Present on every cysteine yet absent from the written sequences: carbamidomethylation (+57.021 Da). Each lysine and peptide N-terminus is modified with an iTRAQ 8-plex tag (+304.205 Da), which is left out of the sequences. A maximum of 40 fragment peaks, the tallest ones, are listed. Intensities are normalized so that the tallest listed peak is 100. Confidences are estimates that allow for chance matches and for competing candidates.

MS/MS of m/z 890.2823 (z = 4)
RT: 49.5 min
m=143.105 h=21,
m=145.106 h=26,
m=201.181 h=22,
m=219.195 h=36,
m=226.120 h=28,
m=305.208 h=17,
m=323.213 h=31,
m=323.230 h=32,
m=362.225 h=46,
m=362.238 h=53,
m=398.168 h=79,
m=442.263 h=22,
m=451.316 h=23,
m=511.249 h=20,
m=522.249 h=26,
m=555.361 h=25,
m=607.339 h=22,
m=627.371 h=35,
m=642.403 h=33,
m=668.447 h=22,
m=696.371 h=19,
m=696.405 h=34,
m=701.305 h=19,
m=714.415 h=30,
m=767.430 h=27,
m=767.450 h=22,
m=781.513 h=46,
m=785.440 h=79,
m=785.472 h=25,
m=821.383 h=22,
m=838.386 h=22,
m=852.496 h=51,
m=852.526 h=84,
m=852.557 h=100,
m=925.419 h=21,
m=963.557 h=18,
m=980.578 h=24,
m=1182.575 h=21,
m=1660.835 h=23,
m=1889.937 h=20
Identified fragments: {"y_6": 642.403, "y_8 +PL": 852.526, "y_9 +Q": 980.578, "b_2 +HL": 555.361, "b_3 +I": 668.447, "b_4 +L": 781.513, "y_9-NH3": 963.557}
Possible identities:
1. HLILPEKYPPPTELLDLQPLPVSALR, 60%
Precursor neutral mass: 3557.100 Da

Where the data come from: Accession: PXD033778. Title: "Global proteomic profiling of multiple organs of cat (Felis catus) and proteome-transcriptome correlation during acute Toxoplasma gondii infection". Sample species: Felis catus. Conditions of this sample: time: 7 days post-infection. Proteins were cut into peptides with trypsin. MS instrument: TripleTOF 5600.